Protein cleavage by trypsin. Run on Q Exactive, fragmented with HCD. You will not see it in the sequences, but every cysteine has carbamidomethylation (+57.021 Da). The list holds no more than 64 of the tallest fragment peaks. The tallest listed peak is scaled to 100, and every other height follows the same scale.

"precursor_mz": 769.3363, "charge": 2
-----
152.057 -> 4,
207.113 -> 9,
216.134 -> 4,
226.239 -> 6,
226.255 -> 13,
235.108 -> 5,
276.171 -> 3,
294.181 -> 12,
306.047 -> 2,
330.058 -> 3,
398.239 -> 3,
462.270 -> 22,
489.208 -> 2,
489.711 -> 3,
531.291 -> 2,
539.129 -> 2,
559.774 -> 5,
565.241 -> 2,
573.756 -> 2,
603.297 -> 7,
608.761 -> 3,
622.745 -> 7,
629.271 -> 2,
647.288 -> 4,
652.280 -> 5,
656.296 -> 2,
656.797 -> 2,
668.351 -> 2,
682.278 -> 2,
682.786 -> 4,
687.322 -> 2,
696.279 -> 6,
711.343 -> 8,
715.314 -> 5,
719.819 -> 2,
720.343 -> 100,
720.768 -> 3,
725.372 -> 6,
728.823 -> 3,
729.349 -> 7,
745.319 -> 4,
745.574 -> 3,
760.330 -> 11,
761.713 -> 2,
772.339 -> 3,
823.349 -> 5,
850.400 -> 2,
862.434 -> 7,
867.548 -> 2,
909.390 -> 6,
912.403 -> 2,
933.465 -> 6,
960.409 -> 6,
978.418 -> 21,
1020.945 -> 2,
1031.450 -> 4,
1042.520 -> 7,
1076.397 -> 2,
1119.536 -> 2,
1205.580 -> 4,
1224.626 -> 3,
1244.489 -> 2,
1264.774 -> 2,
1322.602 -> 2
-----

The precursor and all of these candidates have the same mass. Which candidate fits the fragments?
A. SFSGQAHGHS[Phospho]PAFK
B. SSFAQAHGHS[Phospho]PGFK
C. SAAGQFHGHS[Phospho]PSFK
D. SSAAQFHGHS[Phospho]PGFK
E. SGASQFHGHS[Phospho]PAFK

Choose A, SFSGQAHGHS[Phospho]PAFK.

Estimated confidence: very high
Peak annotations: a2 207.113 | b2 235.108 | y2-18 276.171 | y2 294.181 | y4 462.270 | b5-18 489.208 | b10-98^2 489.711 | y5-98 531.291 | y11-98^2 559.774 | b12-98^2 573.756 | y12-98^2 603.297 | y11^2 608.761 | b12^2 622.745 | y5 629.271 | b13-98^2 647.288 | y12^2 652.280 | y6-98 668.351 | a7 687.322 | b13^2 696.279 | b7 715.314 | parent-98^2 720.343 | y7-98 725.372 | parent-18^2 760.330 | b8 772.339 | y7 823.349 | y8-98 862.434 | b9 909.390 | y9-98 933.465 | y8 960.409 | b10-98 978.418 | y9 1031.450 | b10 1076.397 | y12-98 1205.580 | b12 1244.489